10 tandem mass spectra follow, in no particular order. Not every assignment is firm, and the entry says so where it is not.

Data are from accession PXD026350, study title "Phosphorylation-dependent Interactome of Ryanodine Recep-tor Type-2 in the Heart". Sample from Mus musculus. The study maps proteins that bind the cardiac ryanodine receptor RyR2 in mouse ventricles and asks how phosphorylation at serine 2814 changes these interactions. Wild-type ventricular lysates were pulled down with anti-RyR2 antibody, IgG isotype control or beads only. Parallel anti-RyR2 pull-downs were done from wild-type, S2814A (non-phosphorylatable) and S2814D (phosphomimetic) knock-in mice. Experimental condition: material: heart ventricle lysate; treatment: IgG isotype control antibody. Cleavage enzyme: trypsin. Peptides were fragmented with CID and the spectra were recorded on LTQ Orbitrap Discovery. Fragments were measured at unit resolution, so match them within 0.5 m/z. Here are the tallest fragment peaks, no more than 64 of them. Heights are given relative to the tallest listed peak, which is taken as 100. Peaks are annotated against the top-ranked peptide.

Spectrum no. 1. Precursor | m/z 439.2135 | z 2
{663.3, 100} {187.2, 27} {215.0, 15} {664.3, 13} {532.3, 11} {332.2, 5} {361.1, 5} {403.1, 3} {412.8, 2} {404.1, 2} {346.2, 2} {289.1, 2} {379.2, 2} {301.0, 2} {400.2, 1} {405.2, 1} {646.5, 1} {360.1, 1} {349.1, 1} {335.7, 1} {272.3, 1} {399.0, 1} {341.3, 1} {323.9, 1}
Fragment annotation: y5 663.3, a2 187.2, b2 215.0, y5 isotope 664.3, y4 532.3, y5^2 332.2
Proposed sequence: TIMDQNR
How sure: 95%
Mods: none
Observed mass: 876.412 Da

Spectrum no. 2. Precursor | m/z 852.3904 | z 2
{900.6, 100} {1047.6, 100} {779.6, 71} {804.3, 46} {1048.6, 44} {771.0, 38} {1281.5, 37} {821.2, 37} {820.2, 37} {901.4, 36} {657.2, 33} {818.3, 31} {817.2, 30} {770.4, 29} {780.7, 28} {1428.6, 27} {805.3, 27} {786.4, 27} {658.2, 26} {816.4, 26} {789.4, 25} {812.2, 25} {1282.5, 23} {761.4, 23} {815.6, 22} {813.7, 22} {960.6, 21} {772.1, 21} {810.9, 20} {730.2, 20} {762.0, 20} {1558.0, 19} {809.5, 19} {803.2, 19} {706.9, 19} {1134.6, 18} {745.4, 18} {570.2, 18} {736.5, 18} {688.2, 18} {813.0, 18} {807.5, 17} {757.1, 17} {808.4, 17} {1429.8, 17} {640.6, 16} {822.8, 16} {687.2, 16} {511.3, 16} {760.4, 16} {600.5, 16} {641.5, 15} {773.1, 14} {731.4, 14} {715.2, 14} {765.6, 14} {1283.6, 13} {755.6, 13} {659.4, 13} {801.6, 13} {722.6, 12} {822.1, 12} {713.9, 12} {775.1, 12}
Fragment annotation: b9 900.6, b10 1047.6, b14^2 779.6, y6 804.3, b10 isotope 1048.6, b12 1281.5, b9 isotope 901.4, y5 657.2, b13 1428.6, y6 isotope 805.3, b12 isotope 1282.5, b11 1134.6, y4 570.2, b13 isotope 1429.8, b7 687.2
Proposed sequence: RIEGGSSNVFSM[+15.9949]FEQ
How sure: 99%
Mods: oxidation on M12
Observed mass: 1702.766 Da

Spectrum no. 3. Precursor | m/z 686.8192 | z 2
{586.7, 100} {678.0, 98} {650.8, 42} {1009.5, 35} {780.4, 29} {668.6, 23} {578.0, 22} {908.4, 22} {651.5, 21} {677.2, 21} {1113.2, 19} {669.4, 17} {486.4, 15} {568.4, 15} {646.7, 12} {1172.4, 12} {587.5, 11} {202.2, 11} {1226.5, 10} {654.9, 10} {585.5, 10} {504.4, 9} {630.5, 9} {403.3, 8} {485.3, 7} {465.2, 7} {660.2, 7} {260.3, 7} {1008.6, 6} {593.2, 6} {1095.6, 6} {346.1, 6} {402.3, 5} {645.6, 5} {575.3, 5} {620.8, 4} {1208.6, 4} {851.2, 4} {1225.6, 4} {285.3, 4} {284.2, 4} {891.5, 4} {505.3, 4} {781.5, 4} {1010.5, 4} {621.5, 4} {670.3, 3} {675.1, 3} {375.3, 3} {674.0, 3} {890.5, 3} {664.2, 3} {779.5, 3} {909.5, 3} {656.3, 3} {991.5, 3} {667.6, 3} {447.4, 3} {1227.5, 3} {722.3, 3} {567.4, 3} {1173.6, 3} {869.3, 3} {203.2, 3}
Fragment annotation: y9^2 586.7, p-H2O^2 678.0, y8 1009.5, y6 780.4, y9-H2O^2 578.0, y7 908.4, y5 651.5, b9 1113.2, y4-H2O 486.4, y9 1172.4, b10 1226.5, y4 504.4, y10^2 630.5, b4 465.2, y2 260.3, b5 593.2, b9-H2O 1095.6, b3-H2O 346.1, b5-H2O 575.3, b10-H2O 1208.6, b7-H2O 851.2, y7-NH3 891.5, y6 isotope 781.5, y8 isotope 1010.5, y3 375.3, y7-H2O 890.5, y7 isotope 909.5, y8-H2O 991.5, b4-H2O 447.4, b10 isotope 1227.5, b6 722.3, y9 isotope 1173.6, b7 869.3
Proposed sequence: LSYTQQ[+0.9840]M[+15.9949]EDLK
How sure: 99%
Mods: deamidation on Q6 and oxidation on M7
Observed mass: 1371.624 Da

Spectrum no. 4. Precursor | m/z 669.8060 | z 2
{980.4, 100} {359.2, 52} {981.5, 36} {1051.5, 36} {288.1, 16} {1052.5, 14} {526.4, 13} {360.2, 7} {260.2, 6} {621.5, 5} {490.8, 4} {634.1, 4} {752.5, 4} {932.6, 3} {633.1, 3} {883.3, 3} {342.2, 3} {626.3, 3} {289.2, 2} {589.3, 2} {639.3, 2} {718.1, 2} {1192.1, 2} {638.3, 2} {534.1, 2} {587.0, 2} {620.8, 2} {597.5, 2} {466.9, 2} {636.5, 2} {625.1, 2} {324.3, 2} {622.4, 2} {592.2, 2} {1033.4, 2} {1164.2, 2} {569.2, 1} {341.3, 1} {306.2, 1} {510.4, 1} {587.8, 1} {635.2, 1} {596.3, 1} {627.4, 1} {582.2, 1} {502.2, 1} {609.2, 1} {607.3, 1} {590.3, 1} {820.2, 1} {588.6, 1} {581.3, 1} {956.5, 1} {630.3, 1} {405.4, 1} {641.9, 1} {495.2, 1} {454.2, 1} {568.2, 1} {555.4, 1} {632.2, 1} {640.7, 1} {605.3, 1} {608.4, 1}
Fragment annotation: y8 980.4, b3 359.2, y8 isotope 981.5, y9 1051.5, b2 288.1, y9 isotope 1052.5, y9^2 526.4, b3 isotope 360.2, a2 260.2, y5 621.5, y8^2 490.8, y6 752.5, y7 883.3, b3-NH3 342.2, b6 718.1, y5 isotope 622.4
Proposed sequence: C[+71.0371]LAPMMSEVMR
How sure: 70%
Observed mass: 1337.597 Da

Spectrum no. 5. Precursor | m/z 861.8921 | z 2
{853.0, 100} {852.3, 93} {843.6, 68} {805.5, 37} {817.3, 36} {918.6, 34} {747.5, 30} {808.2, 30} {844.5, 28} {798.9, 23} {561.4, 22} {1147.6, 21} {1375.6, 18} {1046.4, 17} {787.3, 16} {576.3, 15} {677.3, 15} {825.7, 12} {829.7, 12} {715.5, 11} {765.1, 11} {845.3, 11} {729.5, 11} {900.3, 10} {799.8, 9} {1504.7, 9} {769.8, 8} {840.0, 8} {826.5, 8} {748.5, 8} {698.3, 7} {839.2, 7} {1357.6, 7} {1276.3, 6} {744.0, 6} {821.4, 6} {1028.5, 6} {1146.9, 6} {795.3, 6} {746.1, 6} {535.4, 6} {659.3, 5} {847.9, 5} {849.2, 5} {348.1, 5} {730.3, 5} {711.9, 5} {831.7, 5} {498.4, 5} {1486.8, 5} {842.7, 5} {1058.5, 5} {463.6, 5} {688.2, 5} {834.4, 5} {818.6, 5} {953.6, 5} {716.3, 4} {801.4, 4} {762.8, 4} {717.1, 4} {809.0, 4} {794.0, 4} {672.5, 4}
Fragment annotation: p-H2O^2 853.0, y7 805.5, y8 918.6, y10 or b10 1147.6, b12 or y12 1375.6, y9 or b9 1046.4, b7-H2O or y7-H2O 787.3, b5 or y5 576.3, y6 or b6 677.3, b13 1504.7, b13-H2O 1486.8
Proposed sequence: MESDLTQLQTEVEEA
How sure: 95%
Mods: none
Observed mass: 1721.770 Da

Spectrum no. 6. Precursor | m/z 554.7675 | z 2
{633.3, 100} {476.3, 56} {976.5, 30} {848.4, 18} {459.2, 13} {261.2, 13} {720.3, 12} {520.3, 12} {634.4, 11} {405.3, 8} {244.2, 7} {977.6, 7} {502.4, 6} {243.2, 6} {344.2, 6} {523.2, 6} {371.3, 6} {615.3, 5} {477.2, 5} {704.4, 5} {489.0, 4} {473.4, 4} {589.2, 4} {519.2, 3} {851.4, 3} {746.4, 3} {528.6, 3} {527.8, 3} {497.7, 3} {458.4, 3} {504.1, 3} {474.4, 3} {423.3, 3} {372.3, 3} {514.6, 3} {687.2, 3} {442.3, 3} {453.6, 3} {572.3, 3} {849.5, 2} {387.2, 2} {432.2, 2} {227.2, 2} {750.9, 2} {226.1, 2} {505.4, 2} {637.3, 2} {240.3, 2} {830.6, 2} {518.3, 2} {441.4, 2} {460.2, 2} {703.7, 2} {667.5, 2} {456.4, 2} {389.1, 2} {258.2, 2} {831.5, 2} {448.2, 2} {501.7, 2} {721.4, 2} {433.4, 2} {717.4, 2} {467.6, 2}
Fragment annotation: b5 633.3, y4 476.3, b8 976.5, b7 848.4, y4-NH3 459.2, y2 261.2, b6 720.3, b4 520.3, b5 isotope 634.4, b3 405.3, y2-NH3 244.2, b8 isotope 977.6, y2-H2O 243.2, b5-H2O 615.3, y4 isotope 477.2, y7 851.4, y5-NH3 572.3, b7 isotope 849.5, b3-H2O 387.2, y4-NH3 isotope 460.2, y3 389.1, b6 isotope 721.4
Proposed sequence: KEFDISQQN
How sure: 99%
Mods: none
Observed mass: 1107.520 Da

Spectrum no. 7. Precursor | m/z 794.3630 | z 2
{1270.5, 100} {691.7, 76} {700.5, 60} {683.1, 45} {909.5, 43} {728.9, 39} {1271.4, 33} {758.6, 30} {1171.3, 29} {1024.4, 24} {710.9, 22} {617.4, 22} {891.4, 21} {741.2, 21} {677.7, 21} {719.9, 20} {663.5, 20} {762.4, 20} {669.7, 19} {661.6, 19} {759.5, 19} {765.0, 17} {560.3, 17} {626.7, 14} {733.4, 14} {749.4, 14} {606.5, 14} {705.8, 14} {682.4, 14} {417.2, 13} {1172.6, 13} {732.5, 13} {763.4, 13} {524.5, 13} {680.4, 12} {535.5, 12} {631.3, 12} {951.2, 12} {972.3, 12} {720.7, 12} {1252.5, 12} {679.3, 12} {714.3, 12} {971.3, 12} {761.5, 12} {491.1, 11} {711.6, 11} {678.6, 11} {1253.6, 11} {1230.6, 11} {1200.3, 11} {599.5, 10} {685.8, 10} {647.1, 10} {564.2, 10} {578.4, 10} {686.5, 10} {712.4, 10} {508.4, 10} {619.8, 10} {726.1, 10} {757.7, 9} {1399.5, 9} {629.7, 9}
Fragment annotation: b11 1270.5, b12^2 700.5, b8 909.5, b13^2 728.9, b11 isotope 1271.4, b10 1171.3, b9 1024.4, b6 617.4, y4 417.2, b11-H2O 1252.5, y6 679.3, y8 971.3, b11-H2O isotope 1253.6, y11 1230.6, y5 564.2, b12 1399.5
Proposed sequence: NKDTGTYEDFVEGL
How sure: 99%
Mods: none
Observed mass: 1586.711 Da

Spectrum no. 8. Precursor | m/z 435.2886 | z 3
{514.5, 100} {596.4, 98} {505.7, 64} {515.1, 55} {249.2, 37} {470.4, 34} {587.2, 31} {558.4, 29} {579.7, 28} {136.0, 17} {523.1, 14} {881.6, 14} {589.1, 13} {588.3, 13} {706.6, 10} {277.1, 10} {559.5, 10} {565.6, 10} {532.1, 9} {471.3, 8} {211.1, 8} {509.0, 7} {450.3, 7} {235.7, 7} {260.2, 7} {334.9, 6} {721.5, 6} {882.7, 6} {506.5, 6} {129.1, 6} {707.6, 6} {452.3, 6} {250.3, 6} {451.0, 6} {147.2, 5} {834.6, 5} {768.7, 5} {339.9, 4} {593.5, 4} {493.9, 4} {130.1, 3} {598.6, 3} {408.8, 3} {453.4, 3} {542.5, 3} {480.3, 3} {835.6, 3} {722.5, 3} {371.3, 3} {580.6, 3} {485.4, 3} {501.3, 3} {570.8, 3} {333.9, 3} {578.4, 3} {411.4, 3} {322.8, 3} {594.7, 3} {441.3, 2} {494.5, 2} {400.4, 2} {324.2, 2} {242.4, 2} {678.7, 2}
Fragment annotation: y4 470.4, b9^2 579.7, b8^2 523.1, b5 706.6, y4 isotope 471.3, y2 260.2, y1-H2O 129.1, b5 isotope 707.6, y1 147.2, b6 834.6, b4 593.5, y8^2 493.9, b6 isotope 835.6
Proposed sequence: [+57.0215]-LFFKIKPLLK
How sure: 55%
Observed mass: 1302.844 Da

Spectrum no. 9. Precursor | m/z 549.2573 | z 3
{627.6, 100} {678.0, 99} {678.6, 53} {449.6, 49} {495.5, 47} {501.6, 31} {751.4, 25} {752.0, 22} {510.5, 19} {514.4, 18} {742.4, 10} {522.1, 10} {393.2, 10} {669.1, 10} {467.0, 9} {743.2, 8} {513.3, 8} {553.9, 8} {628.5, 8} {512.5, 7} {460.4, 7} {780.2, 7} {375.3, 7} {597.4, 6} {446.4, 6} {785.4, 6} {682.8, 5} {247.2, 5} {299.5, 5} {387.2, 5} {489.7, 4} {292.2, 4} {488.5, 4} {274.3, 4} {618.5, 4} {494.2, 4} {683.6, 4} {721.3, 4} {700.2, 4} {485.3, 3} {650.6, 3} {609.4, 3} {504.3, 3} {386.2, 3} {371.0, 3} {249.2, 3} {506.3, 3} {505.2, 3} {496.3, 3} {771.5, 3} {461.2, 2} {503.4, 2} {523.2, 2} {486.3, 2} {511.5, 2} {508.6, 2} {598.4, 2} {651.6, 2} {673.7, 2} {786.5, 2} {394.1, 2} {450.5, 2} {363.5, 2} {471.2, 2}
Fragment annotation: y10^2 627.6, y11^2 678.0, y12^3 or y8-H2O^2 501.6, y12^2 751.4, y8^2 510.5, y13-H2O^3 514.4, y12-H2O^2 742.4, b4 393.2, y11-H2O^2 669.1, y7^2 467.0, y3 460.4, y4 597.4, y6 785.4, b3 292.2, y3 isotope 461.2, y4 isotope 598.4, y6 isotope 786.5, b4 isotope 394.1
Proposed sequence: SGFTFSSFGMHWVR
How sure: 99%
Mods: none
Observed mass: 1644.750 Da

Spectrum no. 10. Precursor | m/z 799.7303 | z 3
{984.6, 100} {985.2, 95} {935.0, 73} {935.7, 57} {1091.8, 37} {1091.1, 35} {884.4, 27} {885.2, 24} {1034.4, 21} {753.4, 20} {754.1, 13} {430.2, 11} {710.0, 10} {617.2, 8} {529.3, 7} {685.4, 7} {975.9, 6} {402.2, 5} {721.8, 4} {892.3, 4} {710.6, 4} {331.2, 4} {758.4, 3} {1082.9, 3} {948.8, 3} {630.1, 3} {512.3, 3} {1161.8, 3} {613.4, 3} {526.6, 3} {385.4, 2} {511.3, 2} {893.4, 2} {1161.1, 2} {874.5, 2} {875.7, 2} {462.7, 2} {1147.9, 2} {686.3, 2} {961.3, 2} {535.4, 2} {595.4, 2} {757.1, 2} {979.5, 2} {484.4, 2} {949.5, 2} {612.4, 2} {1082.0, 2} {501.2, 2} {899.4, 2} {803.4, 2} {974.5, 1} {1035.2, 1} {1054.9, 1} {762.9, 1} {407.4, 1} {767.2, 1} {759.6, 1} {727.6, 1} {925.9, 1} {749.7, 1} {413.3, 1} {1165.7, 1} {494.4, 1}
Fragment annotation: y16^2 984.6, y15^2 935.0, y18^2 1091.1, y14^2 884.4, y17^2 or b17^2 1034.4, y12^2 753.4, b4 430.2, y11^2 710.0, b5 529.3, y6 685.4, a4 402.2, b5-NH3 512.3, b5-H2O 511.3, b8-H2O 874.5, y6 isotope 686.3
Proposed sequence: SENVVTYVSWYQQKPEQSPK
How sure: 99%
Mods: none
Observed mass: 2396.169 Da